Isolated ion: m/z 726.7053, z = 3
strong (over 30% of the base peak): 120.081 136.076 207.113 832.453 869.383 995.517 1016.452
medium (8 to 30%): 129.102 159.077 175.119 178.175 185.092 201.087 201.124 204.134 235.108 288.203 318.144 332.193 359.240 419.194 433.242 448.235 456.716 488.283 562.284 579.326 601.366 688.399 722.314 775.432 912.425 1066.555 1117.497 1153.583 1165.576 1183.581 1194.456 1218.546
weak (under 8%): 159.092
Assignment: KHEALMSDLSAYGSSIQ[Deamidated]ALR
Est. probability: 99%
Formula: C93H152N26O32S
Monoisotopic mass: 2177.0787 Da
Bonds covered: 13 of 19
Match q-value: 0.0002
Measured neutral mass: 2177.094 Da
Order not fixed by the main ion series: K1-L5, M6-D8
Ions assigned:
136.076 imm(Y)
159.077 internal SA
175.119 y1
201.087 internal EA
201.124 internal LS
207.113 internal AY-28
235.108 internal AY
288.203 y2
359.240 y3
448.235 b4-18
456.716 b8^2+
488.283 y4
579.326 b5
601.366 y5
688.399 y6
775.432 y7
832.453 y8
912.425 b8
995.517 y9
1066.555 y10
1153.583 y11
1165.576 b11-18
1183.581 b11

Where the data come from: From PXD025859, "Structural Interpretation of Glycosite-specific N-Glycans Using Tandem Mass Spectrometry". Conditions of this sample: organism: Mus musculus; material: brain; treatment: sialidase. Cleaved with trypsin. MS/MS on Orbitrap Fusion Lumos, fragmentation by HCD.